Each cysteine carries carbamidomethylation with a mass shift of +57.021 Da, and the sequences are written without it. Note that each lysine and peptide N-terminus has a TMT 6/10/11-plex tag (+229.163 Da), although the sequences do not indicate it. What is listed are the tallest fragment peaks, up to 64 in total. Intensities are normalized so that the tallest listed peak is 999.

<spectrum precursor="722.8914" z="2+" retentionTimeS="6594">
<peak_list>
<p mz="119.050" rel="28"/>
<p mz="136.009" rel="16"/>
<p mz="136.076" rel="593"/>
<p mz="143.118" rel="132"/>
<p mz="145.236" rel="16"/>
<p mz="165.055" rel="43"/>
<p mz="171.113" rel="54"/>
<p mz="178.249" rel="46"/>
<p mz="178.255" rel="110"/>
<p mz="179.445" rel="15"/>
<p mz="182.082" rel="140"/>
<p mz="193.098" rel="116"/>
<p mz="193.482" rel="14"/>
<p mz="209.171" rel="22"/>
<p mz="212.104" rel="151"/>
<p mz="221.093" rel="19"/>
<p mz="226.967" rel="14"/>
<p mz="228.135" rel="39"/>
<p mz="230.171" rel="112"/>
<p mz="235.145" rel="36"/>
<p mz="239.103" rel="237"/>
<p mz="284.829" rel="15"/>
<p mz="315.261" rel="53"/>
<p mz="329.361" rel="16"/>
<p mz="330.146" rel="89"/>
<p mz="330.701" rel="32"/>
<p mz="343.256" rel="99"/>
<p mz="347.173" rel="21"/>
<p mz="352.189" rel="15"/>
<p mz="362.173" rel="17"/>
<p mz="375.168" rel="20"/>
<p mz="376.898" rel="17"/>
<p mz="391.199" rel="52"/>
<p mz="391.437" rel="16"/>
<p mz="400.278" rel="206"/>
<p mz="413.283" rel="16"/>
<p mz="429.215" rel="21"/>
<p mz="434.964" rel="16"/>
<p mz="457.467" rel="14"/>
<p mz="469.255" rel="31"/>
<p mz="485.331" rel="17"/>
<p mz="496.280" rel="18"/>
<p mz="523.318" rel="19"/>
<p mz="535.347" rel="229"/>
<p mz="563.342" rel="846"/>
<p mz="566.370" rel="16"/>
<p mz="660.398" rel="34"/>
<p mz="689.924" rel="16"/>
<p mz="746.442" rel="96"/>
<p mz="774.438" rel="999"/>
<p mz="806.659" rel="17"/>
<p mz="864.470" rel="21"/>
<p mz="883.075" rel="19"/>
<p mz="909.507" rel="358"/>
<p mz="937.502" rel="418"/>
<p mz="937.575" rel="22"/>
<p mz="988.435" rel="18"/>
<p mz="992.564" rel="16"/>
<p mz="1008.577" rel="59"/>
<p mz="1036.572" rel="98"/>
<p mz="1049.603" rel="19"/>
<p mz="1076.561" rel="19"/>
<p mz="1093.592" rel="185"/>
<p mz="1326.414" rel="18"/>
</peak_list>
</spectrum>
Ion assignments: y1 +Y at 182.08 | y2 +G at 239.10 | y3 +L at 352.19 | b1 +L at 343.26 | b2 +G at 400.28 | b3 +Y at 563.34 | b4 +P at 660.40 | b5 +N at 774.44 | b6 +Y at 937.50 | b7 +V at 1036.57 | b8 +G at 1093.59 | y2-H2O at 221.09 | y4-H2O at 391.20 | b8-NH3 at 1076.56 | a1 at 315.26 | a3 at 535.35 | a5 at 746.44 | a6 at 909.51 | a7 at 1008.58 | int GL-CO at 143.12 | int GL at 171.11 | int PN at 212.10 | int GLG at 228.14 | int YPN at 375.17 | immonium Y at 136.08 | intact tag at 230.17
Sequence: LGYPNYVGLGY
Assignment confidence: 99%
Not ruled out: nothing close
Modified residues: only the fixed ones
Elemental formula: C67[13C]4H102N13[15N]O18
Theoretical neutral mass: 1443.7601 Da
Explained intensity: 84%
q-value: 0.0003
Protein: Oligoendopeptidase, M3 family (Dhaf_2943, B8FYP3)
Specificity: one end was not made by the enzyme
Order taken from the database: none

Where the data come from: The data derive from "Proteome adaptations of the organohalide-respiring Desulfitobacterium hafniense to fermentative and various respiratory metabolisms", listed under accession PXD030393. Taxon: Desulfitobacterium hafniense DCB-2. The sample: strain: DCB-2; material: cells; extract: OFF-Gel peptide fraction; fraction: 06. Protease: trypsin. Measured on Orbitrap Fusion Lumos (HCD).